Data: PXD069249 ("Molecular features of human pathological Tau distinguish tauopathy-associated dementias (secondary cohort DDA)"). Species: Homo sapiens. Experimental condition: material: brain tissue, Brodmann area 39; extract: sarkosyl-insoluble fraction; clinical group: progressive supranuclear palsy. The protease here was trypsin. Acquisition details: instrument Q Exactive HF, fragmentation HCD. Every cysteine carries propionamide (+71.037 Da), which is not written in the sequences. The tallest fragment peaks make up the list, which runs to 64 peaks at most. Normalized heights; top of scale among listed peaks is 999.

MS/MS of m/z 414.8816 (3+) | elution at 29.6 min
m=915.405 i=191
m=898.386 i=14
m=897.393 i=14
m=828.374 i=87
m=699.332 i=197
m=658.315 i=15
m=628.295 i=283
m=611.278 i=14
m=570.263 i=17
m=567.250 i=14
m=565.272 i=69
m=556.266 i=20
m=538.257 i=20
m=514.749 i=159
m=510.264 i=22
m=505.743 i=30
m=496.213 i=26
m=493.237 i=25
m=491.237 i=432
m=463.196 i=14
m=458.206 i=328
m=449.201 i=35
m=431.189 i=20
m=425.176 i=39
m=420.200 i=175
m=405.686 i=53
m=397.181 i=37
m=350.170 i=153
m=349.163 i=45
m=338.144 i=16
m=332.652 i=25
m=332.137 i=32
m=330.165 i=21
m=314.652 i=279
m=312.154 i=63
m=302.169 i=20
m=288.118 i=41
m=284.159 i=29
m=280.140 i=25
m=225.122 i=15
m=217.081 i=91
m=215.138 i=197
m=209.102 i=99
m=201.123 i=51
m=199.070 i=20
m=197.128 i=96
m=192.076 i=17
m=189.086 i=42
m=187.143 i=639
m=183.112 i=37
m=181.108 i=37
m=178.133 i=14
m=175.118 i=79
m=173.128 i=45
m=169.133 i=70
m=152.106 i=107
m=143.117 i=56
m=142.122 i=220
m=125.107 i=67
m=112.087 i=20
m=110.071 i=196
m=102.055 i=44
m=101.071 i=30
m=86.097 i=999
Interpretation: LTLSEAHAACR [very high]
Formula: C51H87N17O17S; Theoretical neutral mass: 1241.6187 Da; Precursor mass error: +3.5 ppm; Share of listed intensity explained: 87%; Bonds covered: 10 of 10; From protein: Hyaluronan and proteoglycan link protein 2 (HAPLN2, Q9GZV7); Location: 256-266; Species: Homo sapiens; Measured neutral mass: 1241.623 Da; Residues the ladder does not order: none
Explained peaks: 86.097 imm(L/I), 187.143 a2+, 491.237 y4+, 458.206 y8++, 628.295 y5+, 314.652 y5++, 699.332 y6+, 215.138 b2+, 110.071 imm(H), 915.405 y8+, 420.200 y3+, 514.749 y9++, 350.170 y6++, 209.102 int(AH), 197.128 b2-H2O+, 217.081 int(SE), 828.374 y7+, 175.118 y1+, 565.272 y10++, 312.154 int(LSE-H2O), 405.686 y7-H2O++, 201.123 int(LS), 349.163 y2+, 173.128 int(LS-CO), 102.055 imm(E), 189.086 int(SE-CO), 288.118 int(SEA), 425.176 int(SEAH), 181.108 int(AH-CO), 183.112 int(LS-H2O), 449.201 y8-H2O++, 332.137 y2-NH3+, 505.743 y9-H2O++, 284.159 int(TLS-H2O), 280.140 int(AHA), 330.165 int(LSE), 112.087 imm(R-NH3), 556.266 y10-H2O++, 302.169 int(TLS), 199.070 int(SE-H2O), 338.144 int(EAH), 898.386 y8-NH3+, 897.393 y8-H2O+